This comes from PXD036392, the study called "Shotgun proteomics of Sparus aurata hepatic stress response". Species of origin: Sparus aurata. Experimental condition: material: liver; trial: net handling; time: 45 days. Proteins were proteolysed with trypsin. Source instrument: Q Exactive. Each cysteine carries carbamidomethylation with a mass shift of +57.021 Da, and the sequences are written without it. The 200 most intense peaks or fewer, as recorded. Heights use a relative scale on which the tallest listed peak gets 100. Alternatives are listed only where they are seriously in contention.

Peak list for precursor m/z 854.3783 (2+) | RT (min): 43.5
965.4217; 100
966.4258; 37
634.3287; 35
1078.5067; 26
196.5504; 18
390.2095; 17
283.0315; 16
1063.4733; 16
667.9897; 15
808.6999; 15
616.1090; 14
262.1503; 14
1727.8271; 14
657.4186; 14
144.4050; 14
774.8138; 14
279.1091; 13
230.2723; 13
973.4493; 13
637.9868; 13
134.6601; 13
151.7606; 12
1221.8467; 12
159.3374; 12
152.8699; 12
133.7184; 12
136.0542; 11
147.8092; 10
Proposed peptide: AGSDGQNIGNCPFSQR (90%)
Mods: only the fixed ones
Precursor error: -0.6 ppm
Bond coverage: 4 of 15
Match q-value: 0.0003
Source protein: Chloride intracellular channel protein (CLIC1, A0A671WYM6)
Fragment annotation:
| m/z | ion |
|---|---|
| 390.21 | y3 |
| 634.33 | y5 |
| 965.42 | y8 |
| 1078.51 | y9 |
| 966.43 | y8+i |